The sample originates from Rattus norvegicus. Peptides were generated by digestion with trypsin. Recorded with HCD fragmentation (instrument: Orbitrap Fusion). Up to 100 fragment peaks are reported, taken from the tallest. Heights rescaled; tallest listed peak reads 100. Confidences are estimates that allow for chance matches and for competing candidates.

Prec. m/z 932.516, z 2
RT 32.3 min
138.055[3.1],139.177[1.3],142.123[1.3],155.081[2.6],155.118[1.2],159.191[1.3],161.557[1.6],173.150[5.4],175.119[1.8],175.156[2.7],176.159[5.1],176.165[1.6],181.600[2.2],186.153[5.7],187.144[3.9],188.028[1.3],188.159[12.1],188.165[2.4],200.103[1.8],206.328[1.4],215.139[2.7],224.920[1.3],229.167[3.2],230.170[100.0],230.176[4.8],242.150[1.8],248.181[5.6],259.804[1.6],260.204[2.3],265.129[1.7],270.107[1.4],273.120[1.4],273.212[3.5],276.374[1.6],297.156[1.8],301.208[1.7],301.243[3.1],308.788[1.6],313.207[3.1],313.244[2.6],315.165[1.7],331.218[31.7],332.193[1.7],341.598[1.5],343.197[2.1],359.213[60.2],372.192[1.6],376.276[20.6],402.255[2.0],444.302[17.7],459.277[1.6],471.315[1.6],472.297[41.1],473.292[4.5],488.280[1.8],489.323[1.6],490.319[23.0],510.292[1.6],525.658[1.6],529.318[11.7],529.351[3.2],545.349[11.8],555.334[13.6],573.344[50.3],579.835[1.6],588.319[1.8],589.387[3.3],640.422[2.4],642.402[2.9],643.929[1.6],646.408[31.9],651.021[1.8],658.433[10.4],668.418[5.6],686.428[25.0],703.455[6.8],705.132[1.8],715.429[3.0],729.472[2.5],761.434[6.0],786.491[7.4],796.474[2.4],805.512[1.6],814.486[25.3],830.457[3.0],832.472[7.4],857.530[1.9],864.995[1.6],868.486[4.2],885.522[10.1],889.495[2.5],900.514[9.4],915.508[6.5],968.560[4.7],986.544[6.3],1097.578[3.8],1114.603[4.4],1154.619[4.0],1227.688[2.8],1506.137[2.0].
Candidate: (tmt)-ELTLQAM(ox)ADGVNK(tmt) (prob. 0.99)
Explained intensity: 76%
Bond coverage: 12 of 12
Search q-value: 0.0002
Measured neutral mass: 1863.017 Da
Labelled peaks: y1 376.276 | y2 490.319 | y3 589.387 | y4 646.408 | y5 761.434 | y6 832.472 | b1 359.213 | b2 472.297 | b3 573.344 | b4 686.428 | b5 814.486 | b6 885.522 | y2-NH3 473.292 | y7-CH4SO 915.508 | y8-CH4SO 986.544 | y9-CH4SO 1114.603 | y10-CH4SO 1227.688 | b3-H2O 555.334 | b4-H2O 668.418 | b5-H2O 796.474 | b7-CH4SO 968.560 | b9-CH4SO 1154.619 | a1 331.218 | a2 444.302 | a3 545.349 | a4 658.433 | a5 786.491 | a6 857.530 | p-CH4SO++ 900.514 | int. LT-CO 187.144 | int. QA 200.103 | int. LT 215.139 | int. LQ 242.150 | int. TLQ 343.197 | cleaved tag 230.170